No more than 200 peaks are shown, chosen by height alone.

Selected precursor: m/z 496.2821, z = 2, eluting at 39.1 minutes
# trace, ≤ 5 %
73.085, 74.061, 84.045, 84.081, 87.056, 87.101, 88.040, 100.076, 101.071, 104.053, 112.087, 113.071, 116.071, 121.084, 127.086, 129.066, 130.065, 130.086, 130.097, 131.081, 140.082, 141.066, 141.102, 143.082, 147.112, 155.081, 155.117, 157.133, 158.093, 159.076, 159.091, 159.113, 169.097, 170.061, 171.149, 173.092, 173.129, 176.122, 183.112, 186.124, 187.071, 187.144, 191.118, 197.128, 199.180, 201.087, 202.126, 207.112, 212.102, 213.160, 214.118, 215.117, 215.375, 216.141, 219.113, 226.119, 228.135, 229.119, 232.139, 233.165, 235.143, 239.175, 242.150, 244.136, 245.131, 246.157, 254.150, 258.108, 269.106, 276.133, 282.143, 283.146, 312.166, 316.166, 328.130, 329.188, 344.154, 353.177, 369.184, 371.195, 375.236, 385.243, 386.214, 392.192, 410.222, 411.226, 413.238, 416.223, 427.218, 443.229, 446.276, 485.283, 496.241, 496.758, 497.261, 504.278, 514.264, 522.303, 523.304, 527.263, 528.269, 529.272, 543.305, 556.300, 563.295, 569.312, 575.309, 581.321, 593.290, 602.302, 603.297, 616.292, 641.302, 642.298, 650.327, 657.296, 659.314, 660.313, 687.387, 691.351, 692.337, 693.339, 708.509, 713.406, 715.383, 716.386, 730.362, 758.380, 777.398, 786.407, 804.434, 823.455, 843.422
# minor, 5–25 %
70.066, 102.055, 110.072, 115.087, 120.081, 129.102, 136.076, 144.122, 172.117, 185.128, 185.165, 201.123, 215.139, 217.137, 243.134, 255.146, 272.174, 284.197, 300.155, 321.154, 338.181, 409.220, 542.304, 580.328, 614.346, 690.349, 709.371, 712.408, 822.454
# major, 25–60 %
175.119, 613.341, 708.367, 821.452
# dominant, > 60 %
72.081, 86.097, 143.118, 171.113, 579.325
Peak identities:
72.081 → Imm-V
73.085 → Imm-V iso1
84.045 → Imm-E-H2O
86.097 → Imm-L/I
87.101 → Imm-L/I iso1
102.055 → Imm-E
112.087 → Imm-R-NH3
136.076 → Imm-Y
143.118 → a2
144.122 → a2 iso1
157.133 → internal IA-CO
158.093 → y1-NH3
159.076 → internal EG-CO
171.113 → b2
172.117 → b2 iso1
175.119 → y1
176.122 → y1 iso1
185.128 → internal IA
185.165 → internal VL-CO
187.071 → internal EG
213.160 → internal VL
215.139 → internal LE-CO
216.141 → internal LE-CO iso1
242.150 → internal GIA
243.134 → internal LE
244.136 → internal LE iso1
282.143 → internal LEG-H2O
284.197 → b3
300.155 → internal LEG
321.154 → y2-NH3
338.181 → y2
371.195 → internal EGIA
385.243 → a4
392.192 → y3-NH3
409.220 → y3
410.222 → y3 iso1
413.238 → b4
522.303 → y4
523.304 → y4 iso1
579.325 → y5
580.328 → y5 iso1
708.367 → y6
709.371 → y6 iso1
821.452 → y7
822.454 → y7 iso1
823.455 → y7 iso2
Peptide: AVLEGIAYR [very high, 99%]
PTMs: none; Error: -0.2 ppm; Cleavages seen: 7 of 8; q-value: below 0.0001; Protein: Glycerol kinase (glpK, Q0RH26); Location: 384-392; Taxon: Frankia alni; Measured neutral mass: 990.550 Da; Order not shown by the fragments: A1-V2

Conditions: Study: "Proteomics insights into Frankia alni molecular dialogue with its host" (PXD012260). The sample was taken from Frankia alni ACN14a. Sample details: strain: ACN14a. Protein cleavage by trypsin. Acquisition instrument: Q Exactive.